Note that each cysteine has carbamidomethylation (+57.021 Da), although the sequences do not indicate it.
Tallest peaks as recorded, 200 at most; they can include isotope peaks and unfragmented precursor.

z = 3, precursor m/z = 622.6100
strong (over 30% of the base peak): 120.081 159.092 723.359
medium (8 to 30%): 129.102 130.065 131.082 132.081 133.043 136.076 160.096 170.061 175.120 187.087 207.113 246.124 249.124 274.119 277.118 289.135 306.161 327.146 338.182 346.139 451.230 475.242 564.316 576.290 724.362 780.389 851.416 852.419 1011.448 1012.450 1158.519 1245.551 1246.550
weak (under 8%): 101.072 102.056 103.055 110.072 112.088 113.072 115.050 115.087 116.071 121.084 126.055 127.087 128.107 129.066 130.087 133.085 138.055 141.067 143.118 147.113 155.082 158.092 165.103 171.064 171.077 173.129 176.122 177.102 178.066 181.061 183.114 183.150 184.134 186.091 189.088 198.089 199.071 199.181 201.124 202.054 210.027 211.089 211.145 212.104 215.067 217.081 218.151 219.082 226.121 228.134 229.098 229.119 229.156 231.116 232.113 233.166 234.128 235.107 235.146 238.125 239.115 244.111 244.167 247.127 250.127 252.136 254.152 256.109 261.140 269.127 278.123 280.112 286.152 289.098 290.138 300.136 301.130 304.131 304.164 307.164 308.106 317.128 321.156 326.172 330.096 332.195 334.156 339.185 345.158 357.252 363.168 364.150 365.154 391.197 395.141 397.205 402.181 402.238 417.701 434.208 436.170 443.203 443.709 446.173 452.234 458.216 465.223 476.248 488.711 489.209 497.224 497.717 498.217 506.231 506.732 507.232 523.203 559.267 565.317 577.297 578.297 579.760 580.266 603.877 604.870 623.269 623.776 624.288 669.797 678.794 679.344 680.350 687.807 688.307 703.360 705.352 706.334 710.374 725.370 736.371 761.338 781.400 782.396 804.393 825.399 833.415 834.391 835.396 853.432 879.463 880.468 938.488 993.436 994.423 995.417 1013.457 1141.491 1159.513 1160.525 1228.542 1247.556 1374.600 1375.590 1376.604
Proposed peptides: {"ASWFESFCQFTHYR": "99%"}
PTMs: only the fixed ones
Elemental formula: C87H112N22O23S
Precursor error: +4.8 ppm
Intensity explained: 68%
Backbone bonds with an ion: 11 of 13
From protein: Acrosin-binding protein (ACRBP, Q8NEB7)
Precursor neutral mass: 1864.808 Da
Order taken from the database: A1-W3
Peak identities:
y1+ 175.120
y2+ 338.182
y3+ 475.242
y3++ 238.125
y4+ 576.290
y5+ 723.359
y6+ 851.416
y7+ 1011.448
y7++ 506.231
y8+ 1158.519
y8++ 579.760
y9+ 1245.551
y10+ 1374.600
y10++ 687.807
y11++ 761.338
b3+ 345.158
y1-NH3+ 158.092
y2-NH3+ 321.156
y3-NH3+ 458.216
y4-NH3+ 559.267
y5-H2O+ 705.352
y5-NH3+ 706.334
y6-H2O+ 833.415
y6-NH3+ 834.391
y6-NH3++ 417.701
y7-H2O+ 993.436
y7-NH3+ 994.423
y7-H2O++ 497.224
y7-NH3++ 497.717
y8-NH3+ 1141.491
y10-H2O++ 678.794
b2-H2O+ 141.067
b3-H2O+ 327.146
a2+ 131.082
int ES-CO 189.088
int ES-H2O 199.071
int SF-CO 207.113
int ES 217.081
int FT-H2O 231.116
int SF 235.107
int TH 239.115
int SW-CO 246.124
int FT 249.124
int SW-H2O 256.109
int SW 274.119
int FE 277.118
int FC-CO 280.112
int CQ 289.098
int HY 301.130
int WF-CO 306.161
int FC 308.106
int WF 334.156
int FES-H2O 346.139
int FES 364.150
int SFC 395.141
int THY 402.181
Imm-Q 101.072
Imm-E 102.056
Imm-H 110.072
Imm-R-NH3 112.088
Imm-F 120.081
Imm-C(cam) 133.043
Imm-Y 136.076
Imm-W 159.092
Imm-F iso1 121.084
Imm-W iso1 160.096
y1+ iso1 176.122
int SW-CO iso1 247.127
int FT iso1 250.127
int FE iso1 278.123
int WF-CO iso1 307.164
y2+ iso1 339.185
int FES iso1 365.154
y3+ iso1 476.248
y7-NH3++ iso1 498.217
y7++ iso1 506.732
y7++ iso2 507.232
y4+ iso1 577.297
y4+ iso2 578.297
y8++ iso1 580.266
y10++ iso1 688.307
y5+ iso1 724.362
y5+ iso2 725.370
y6-NH3+ iso1 835.396
y6+ iso1 852.419
y7+ iso1 1012.450
y7+ iso2 1013.457
y8+ iso1 1159.513
y8+ iso2 1160.525
y9+ iso1 1246.550
y9+ iso2 1247.556

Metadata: The sample derives from Homo sapiens. Recorded for this sample: material: ejaculated spermatozoa. These are HCD spectra.